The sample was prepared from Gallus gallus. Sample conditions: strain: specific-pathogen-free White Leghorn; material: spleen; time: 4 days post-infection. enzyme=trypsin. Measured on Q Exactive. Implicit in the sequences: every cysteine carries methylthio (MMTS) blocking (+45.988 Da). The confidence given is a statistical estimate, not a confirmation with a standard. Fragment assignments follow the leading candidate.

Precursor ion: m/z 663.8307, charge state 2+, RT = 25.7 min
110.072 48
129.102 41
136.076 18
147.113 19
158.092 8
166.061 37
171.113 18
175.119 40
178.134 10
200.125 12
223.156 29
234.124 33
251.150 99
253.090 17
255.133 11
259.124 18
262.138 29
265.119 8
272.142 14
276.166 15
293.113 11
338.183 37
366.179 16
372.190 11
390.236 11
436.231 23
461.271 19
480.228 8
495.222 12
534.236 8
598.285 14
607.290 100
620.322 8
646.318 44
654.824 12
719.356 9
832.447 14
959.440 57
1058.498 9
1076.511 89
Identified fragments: {"y1": 147.113, "y2": 262.138, "y3": 390.236, "y4": 461.271, "y6": 719.356, "y7": 832.447, "y9": 1076.511, "y10(2+)": 607.290, "b2": 251.150, "b3": 366.179, "b4": 495.222, "y1-H2O": 129.102, "y9-H2O": 1058.498, "y10-H2O(2+)": 598.285, "a2": 223.156, "a3": 338.183, "p-H2O(2+)": 654.824, "H immonium": 110.072}
Match: LHDELEEAKDK (0.99)
Share of listed intensity explained: 59%
Backbone bonds with an ion: 9 of 10
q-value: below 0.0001
Taxon: Gallus gallus
Order not fixed by the main ion series: none